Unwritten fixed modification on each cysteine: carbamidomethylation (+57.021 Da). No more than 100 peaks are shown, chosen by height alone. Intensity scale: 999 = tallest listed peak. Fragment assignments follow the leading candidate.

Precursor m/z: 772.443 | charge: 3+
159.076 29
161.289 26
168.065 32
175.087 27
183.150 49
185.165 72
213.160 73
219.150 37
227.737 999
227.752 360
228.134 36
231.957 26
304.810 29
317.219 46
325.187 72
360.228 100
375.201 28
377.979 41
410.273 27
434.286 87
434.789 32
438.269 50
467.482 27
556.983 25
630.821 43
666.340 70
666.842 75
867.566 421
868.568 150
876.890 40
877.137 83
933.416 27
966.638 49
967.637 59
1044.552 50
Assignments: 317.219 y3, 867.566 y8, 434.286 y8++, 966.638 y9, 213.160 b2, 360.228 b3, 1044.552 b11, 185.165 a2, 325.187 internal PLN, 375.201 internal FVQ, 438.269 internal PLNL, 434.789 y8++ M+1, 868.568 y8 M+1, 967.637 y9 M+1
Sequence: VIFVQGGGTGQFSAVPLNLIGLK, probability 0.90
Mods: none | Calculated monoisotopic mass: 2314.3049 Da | Share of listed intensity explained: 38% | Cleavages seen: 6 of 22 | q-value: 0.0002 | Observed mass: 2314.307 Da

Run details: Proteins were cut into peptides with trypsin. For these spectra the fragmentation method was HCD.